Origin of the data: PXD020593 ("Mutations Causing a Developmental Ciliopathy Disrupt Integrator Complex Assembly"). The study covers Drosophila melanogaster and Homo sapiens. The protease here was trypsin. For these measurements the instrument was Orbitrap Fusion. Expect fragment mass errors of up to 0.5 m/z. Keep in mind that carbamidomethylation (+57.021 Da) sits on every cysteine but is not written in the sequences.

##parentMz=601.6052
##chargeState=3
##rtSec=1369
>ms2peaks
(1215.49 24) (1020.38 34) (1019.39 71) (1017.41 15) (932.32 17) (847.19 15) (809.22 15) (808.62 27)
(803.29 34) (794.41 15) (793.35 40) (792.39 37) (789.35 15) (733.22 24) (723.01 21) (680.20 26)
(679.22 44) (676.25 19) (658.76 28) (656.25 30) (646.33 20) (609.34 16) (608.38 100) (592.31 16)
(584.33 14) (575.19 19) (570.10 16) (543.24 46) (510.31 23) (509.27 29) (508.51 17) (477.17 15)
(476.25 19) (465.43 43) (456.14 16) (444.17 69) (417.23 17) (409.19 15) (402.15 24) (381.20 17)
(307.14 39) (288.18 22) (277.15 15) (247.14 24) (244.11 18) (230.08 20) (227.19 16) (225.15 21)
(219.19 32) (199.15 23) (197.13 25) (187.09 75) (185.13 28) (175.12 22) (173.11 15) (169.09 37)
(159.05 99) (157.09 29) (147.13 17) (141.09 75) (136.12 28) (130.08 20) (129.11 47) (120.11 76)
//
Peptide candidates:
1. GEGDNDPVSEFIVHCK (very high)
Formula: C76H115N21O28S | Mass error: -0.2 ppm | Protein's organism: Drosophila melanogaster
Fragment annotation:
y1: 147.13
y2: 307.14
y3: 444.17
y4: 543.24
y5: 656.25
y6: 803.29
y6^2+: 402.15
y7: 932.32
y8: 1019.39
y10: 1215.49
y10^2+: 608.38
y12^2+: 723.01
y14^2+: 809.22
b2: 187.09
b3: 244.11
y1-18: 129.11
b5-17: 456.14
b6-18: 570.10
a2: 159.05
imm. F: 120.11
y8 M+1: 1020.38